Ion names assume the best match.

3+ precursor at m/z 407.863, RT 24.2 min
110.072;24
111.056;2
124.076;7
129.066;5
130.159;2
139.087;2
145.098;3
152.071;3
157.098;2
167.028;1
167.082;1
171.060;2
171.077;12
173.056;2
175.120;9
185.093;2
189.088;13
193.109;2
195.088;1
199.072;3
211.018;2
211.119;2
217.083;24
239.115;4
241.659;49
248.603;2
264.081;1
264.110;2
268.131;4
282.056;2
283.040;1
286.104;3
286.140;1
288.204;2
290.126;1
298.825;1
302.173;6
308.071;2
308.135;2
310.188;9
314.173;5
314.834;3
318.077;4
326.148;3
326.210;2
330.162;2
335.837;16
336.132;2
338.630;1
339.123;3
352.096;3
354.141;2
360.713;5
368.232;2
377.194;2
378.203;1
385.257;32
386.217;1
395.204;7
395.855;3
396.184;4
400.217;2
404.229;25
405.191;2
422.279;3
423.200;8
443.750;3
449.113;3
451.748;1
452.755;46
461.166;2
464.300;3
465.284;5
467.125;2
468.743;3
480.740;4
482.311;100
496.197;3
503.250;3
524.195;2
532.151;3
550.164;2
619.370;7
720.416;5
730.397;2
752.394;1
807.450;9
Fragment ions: 175.12 y1 +R; 288.20 y2 +I; 385.26 y3 +P; 482.31 y4 +P; 241.66 y4^2; 619.37 y5 +H; 310.19 y5^2; 720.42 y6 +T; 360.71 y6^2; 807.45 y7 +S; 404.23 y7^2; 452.76 y8^2 +P; 302.17 y8^3; 318.08 b2 +(ac)-DC(cam); 368.23 y3-17; 464.30 y4-18; 465.28 y4-17; 443.75 y8-18^2; 157.10 internal-PS-28; 167.08 internal-PS-18; 171.08 internal-ST-18; 185.09 internal-PS; 189.09 internal-ST; 211.12 internal-TH-28; 239.12 internal-TH; 268.13 internal-PST-18; 286.14 internal-PST; 308.14 internal-STH-18; 326.15 internal-STH; 423.20 internal-PSTH; 110.07 imm. H
Candidate peptides: {"(ac)-DC(cam)PSTHPPIR": 0.99}
Elemental formula: C51H80N16O17S; Monoisotopic mass: 1220.5608 Da; Share of listed intensity explained: 70%; From protein: Nocturnin (NOCT, Q9UK39); Order taken from the database: D1-C2

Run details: The sample was sourced from Homo sapiens. Method used for fragmentation: HCD.